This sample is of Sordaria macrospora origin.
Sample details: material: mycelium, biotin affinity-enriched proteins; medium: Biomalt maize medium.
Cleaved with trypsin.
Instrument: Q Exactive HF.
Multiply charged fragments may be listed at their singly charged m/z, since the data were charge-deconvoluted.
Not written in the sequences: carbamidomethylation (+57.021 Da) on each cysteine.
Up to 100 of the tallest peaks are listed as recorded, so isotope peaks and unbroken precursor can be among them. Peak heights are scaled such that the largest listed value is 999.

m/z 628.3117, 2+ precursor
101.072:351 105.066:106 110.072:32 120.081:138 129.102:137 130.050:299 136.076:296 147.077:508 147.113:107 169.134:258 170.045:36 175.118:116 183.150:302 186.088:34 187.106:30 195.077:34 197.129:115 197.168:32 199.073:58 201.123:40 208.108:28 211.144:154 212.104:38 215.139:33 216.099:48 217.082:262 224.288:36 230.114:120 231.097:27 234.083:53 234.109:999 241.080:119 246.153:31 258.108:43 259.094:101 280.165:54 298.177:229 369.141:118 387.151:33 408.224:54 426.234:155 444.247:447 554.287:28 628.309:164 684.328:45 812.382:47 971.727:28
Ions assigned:
y1 147.077
y2 234.109
y4 444.247
b2 259.094
b3 387.151
b6 684.328
b7 812.382
y1-17 130.050
y2-18 216.099
y2-17 217.082
y4-18 426.234
y5-18 554.287
b2-18 241.080
b3-18 369.141
a2 231.097
prec(2+) 628.309
int(PV-28) 169.134
int(PI-28) 183.150
int(PV) 197.129
int(VT) 201.123
int(PI) 211.144
int(TQ-18) 212.104
int(TQ) 230.114
int(EQ) 258.108
int(PVT-18) 280.165
int(PVT) 298.177
immonium Q 101.072
Match: EEQPVTQPISQ
Confidence: almost certain
Modifications: none; Chemical formula: C53H86N14O21; Monoisotopic mass: 1254.6092 Da; Precursor mass error: -0.3 ppm; Bonds covered: 6 of 10; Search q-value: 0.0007; Source protein: 40S ribosomal protein S3 (SMACR_01921, A0A8S8ZF38); Protein's organism: Sordaria macrospora; Termini: one end was not made by the enzyme; Residues the ladder does not order: P4-T6, P8-I9